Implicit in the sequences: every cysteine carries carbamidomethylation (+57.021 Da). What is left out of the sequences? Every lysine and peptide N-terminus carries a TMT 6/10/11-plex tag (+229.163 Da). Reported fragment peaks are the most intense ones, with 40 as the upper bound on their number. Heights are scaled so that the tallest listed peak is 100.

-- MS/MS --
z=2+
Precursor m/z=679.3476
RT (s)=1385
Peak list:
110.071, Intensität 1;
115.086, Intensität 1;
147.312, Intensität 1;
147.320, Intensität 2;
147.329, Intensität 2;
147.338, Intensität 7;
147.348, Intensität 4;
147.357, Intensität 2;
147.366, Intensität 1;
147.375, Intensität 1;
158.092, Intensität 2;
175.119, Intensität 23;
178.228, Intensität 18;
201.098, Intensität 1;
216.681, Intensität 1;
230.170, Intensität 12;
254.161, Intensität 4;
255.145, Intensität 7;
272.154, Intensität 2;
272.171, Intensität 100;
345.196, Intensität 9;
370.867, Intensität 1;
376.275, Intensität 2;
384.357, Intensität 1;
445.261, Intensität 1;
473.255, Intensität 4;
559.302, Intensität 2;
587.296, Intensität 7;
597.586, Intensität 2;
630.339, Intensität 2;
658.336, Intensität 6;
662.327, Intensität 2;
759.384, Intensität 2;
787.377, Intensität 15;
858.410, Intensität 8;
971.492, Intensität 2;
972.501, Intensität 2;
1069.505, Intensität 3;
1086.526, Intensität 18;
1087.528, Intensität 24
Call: DQNAEALDPR [99%]
Modified residues: only the fixed ones
Organism: Rattus norvegicus
Order not fixed by the main ion series: none
Interpreted peaks:
- y1, 175.119
- y2, 272.171
- b1, 345.196
- b2, 473.255
- b3, 587.296
- b4, 658.336
- b5, 787.377
- b6, 858.410
- b7, 971.492
- b8, 1086.526
- y1-NH3, 158.092
- y2-H2O, 254.161
- y2-NH3, 255.145
- b8-NH3, 1069.505
- a2, 445.261
- a3, 559.302
- a4, 630.339
- a5, 759.384
- intact tag, 230.170
- b8 13C, 1087.528

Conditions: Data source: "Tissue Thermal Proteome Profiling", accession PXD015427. This one is from Rattus norvegicus. Proteolysis was carried out with trypsin. Mass spectrometer Q Exactive, fragmentation HCD.